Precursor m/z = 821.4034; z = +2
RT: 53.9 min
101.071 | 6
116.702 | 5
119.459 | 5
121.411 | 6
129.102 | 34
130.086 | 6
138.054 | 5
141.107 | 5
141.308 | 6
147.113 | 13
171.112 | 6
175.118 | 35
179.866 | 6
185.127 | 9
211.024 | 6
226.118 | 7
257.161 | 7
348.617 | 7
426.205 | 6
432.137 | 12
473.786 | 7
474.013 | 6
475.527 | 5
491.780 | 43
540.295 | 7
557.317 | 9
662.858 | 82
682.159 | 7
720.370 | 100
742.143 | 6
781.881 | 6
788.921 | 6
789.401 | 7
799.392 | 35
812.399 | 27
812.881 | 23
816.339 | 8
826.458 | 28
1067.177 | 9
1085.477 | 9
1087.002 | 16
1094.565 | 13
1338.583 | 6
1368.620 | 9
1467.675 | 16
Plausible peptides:
#1 SDDNVERPATPWVR [very strong]
Modified residues: none; Molecular formula: C70H108N22O24; Calculated mass: 1640.7907 Da; Bonds covered: 8 of 13; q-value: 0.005; Measured neutral mass: 1640.792 Da; Order not shown by the fragments: S1-D2, V5-E6, P8-T10, P11-W12
Fragment assignments:
175.12,y1
557.32,y4
826.46,y7
491.78,y8++
662.86,y11++
720.37,y12++
432.14,b4
816.34,b7
1085.48,b10
1368.62,b12
1467.68,b13
257.16,y2-NH3
540.30,y4-NH3
1094.57,y9-NH3
812.40,p-H2O++
812.88,p-NH3++

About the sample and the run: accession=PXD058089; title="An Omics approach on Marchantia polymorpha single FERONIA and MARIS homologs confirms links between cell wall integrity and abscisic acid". Sampled organism(s): Marchantia polymorpha. Recorded for this sample: run type: fraction series; material: thallus with rhizoids; pooled conditions: Tak-1, Tak-2, Mpfer-1, Mpmri-1; extract: strong cation exchange fractionation; fraction: SCX fraction 7. Protease: trypsin. Recorded with HCD fragmentation (instrument: Q Exactive Plus).